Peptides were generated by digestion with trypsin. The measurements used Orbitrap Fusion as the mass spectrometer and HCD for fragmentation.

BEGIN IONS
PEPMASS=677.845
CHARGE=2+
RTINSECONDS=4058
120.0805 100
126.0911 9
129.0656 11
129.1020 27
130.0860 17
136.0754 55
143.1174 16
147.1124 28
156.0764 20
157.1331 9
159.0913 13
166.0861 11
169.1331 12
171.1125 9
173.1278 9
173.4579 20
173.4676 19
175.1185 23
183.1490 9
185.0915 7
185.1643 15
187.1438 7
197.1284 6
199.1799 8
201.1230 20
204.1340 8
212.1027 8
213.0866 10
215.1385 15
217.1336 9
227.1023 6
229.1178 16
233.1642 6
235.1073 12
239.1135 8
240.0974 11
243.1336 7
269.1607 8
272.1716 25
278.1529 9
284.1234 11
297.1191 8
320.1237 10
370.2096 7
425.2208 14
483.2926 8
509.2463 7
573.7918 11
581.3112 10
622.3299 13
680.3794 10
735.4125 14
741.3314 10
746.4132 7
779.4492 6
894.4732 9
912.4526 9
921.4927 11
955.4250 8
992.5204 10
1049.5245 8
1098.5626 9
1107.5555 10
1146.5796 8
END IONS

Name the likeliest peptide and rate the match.
1. QQGFDVVGVFMK 99%

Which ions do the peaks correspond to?
147.1124 is y1, 278.1529 is y2, 425.2208 is y3, 581.3112 is y5, 680.3794 is y6, 779.4492 is y7, 894.4732 is y8, 1098.5626 is y10, 129.1020 is y1-H2O, 130.0860 is y1-NH3, 239.1135 is b2-H2O, 240.0974 is b2-NH3, 297.1191 is b3-NH3, 912.4526 is b9-H2O, 320.1237 is GFD internal, 120.0805 is Imm-F

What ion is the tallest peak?
Assignment for m/z 120.0805: Imm-F, i.e. the immonium ion of phenylalanine.